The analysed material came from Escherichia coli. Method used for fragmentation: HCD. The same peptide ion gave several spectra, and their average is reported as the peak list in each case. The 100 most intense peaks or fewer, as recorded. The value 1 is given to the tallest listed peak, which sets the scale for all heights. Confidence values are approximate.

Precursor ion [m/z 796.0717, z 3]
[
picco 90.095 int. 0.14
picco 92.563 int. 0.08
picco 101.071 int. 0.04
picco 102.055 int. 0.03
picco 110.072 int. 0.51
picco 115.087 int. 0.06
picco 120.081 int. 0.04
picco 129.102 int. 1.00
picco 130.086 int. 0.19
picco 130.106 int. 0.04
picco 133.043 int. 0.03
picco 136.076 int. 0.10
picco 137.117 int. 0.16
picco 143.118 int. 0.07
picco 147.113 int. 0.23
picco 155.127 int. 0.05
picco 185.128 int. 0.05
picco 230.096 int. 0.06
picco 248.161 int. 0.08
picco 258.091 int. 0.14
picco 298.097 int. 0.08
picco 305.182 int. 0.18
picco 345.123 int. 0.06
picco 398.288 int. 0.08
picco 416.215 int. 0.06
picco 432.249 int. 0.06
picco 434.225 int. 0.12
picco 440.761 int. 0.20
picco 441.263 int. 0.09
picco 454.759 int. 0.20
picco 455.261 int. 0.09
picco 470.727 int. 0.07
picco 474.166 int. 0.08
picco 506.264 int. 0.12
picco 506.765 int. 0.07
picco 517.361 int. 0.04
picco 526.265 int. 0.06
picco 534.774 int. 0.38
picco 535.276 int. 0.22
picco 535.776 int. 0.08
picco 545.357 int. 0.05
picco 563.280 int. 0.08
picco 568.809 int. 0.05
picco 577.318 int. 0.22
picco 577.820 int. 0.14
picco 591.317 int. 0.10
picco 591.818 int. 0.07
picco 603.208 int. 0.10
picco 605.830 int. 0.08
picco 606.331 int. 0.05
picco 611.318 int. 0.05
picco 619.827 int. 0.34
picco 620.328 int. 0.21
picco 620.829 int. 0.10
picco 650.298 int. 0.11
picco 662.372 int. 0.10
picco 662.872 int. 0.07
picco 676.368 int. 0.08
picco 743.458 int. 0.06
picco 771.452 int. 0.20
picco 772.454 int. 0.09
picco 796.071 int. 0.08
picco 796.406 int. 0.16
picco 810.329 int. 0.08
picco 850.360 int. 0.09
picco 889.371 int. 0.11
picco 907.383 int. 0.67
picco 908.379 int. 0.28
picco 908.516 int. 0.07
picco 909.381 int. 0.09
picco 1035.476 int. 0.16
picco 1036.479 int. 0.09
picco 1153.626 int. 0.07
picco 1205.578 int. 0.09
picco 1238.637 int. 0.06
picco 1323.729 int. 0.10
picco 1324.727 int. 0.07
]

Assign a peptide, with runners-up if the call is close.
KIRFPEHCGIGIKPC[+57.0215]SEEGTK - very high, 99%

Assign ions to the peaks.
| m/z | ion |
|---|---|
| 102.055 | Imm-E |
| 110.072 | Imm-H |
| 120.081 | Imm-F |
| 129.102 | y1-H2O+ |
| 130.086 | y1-NH3+ |
| 130.106 | y1-H2O+ isotope |
| 133.043 | Imm-C(cam) |
| 147.113 | y1+ |
| 230.096 | int. PC[+57.0215]-CO |
| 248.161 | y2+ |
| 258.091 | int. PC[+57.0215] |
| 298.097 | int. HCG |
| 305.182 | y3+ |
| 345.123 | int. PC[+57.0215]S |
| 398.288 | b3+ |
| 416.215 | y4-H2O+ |
| 434.225 | y4+ |
| 454.759 | b7++ |
| 455.261 | b7++ isotope |
| 474.166 | int. PC[+57.0215]SE |
| 506.264 | b8++ |
| 506.765 | b8++ isotope |
| 517.361 | a4+ |
| 526.265 | b9-NH3++ |
| 534.774 | b9++ |
| 535.276 | b9++ isotope |
| 535.776 | b9++ 2nd isotope |
| 545.357 | b4+ |
| 591.317 | b10++ |
| 591.818 | b10++ isotope |
| 603.208 | int. PC[+57.0215]SEE |
| 611.318 | b11-NH3++ |
| 619.827 | b11++ |
| 620.328 | b11++ isotope |
| 620.829 | b11++ 2nd isotope |
| 650.298 | y6+ |
| 676.368 | b12++ |
| 743.458 | a6+ |
| 771.452 | b6+ |
| 772.454 | b6+ isotope |
| 796.071 | precursor+++ |
| 796.406 | precursor+++ isotope |
| 810.329 | y7+ |
| 889.371 | y8-H2O+ |
| 907.383 | y8+ |
| 908.379 | y8+ isotope |
| 908.516 | b7+ |
| 909.381 | y8+ 2nd isotope |
| 1035.476 | y9+ |
| 1036.479 | y9+ isotope |
| 1205.578 | y11+ |
| 1238.637 | b11+ |

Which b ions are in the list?
b3, b4, b6, b7, b8, b9, b10, b11 and b12.

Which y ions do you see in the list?
y1, y2, y3, y4, y6, y7, y8, y9 and y11.

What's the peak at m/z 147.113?
Ion: y1+. m/z: 147.113. Corresponds to the last residue (K), charge 1+.